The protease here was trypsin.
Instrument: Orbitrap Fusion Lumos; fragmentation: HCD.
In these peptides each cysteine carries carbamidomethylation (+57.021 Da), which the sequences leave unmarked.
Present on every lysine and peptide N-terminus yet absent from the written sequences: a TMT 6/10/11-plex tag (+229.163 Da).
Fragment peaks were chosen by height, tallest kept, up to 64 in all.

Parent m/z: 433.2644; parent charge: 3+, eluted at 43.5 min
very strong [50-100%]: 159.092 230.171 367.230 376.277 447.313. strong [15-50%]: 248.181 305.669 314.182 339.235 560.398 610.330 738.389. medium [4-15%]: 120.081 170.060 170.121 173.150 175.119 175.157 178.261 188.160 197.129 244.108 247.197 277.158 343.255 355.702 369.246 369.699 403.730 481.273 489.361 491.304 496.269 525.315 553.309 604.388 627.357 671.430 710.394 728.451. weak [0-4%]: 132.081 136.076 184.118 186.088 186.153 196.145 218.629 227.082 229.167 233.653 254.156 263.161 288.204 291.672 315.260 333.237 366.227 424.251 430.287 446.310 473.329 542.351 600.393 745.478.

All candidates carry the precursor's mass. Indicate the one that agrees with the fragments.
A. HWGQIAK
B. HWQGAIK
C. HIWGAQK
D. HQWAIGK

The answer is HWGQIAK, option A.

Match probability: 99%
Peaks accounted for:
ion	m/z
immonium W	159.092
b1++	184.118
int GQ	186.088
whole tag	230.171
int WG	244.108
b2++	277.158
b3++	305.669
a1	339.235
b1	367.230
b4++	369.699
y1	376.277
y2-NH3	430.287
y2	447.313
a2	525.315
b2	553.309
y3	560.398
b3	610.330
y4-NH3	671.430
a4	710.394
y5-NH3	728.451
b4	738.389
y5	745.478